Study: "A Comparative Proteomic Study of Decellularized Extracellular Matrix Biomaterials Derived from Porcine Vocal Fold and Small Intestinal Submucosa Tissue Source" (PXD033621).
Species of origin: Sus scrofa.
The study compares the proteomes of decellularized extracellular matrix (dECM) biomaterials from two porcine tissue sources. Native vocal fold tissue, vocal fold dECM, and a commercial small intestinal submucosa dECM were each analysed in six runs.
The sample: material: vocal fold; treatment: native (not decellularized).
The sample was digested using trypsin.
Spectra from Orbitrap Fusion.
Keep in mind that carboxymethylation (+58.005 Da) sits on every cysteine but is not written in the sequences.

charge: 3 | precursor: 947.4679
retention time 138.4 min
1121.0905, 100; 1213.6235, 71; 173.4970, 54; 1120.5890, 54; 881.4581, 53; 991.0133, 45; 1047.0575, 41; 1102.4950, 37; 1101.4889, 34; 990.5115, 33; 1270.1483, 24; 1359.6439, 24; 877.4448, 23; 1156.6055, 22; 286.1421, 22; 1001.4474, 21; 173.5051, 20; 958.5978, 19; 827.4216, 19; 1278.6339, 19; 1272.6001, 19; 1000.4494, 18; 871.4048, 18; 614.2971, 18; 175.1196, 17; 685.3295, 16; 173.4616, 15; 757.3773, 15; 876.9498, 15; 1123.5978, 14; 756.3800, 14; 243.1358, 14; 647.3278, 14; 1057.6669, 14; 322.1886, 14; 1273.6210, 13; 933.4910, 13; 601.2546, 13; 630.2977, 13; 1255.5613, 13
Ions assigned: 175.1196 = y1; 881.4581 = y7; 1123.5978 = y9; 827.4216 = y13^2; 876.9498 = y14^2; 933.4910 = y15^2; 990.5115 = y16^2; 1047.0575 = y17^2; 1120.5890 = y18^2; 1213.6235 = y20^2; 286.1421 = b3; 601.2546 = b6; 877.4448 = y14^2 iso1; 991.0133 = y16^2 iso1; 1121.0905 = y18^2 iso1
Sequences that fit:
- GDLEN[Deamidated]AFLNLVQCIQNKPLYFADR (prob. 0.70)
- something unlisted (prob. 0.30)
Precursor neutral mass: 2839.382 Da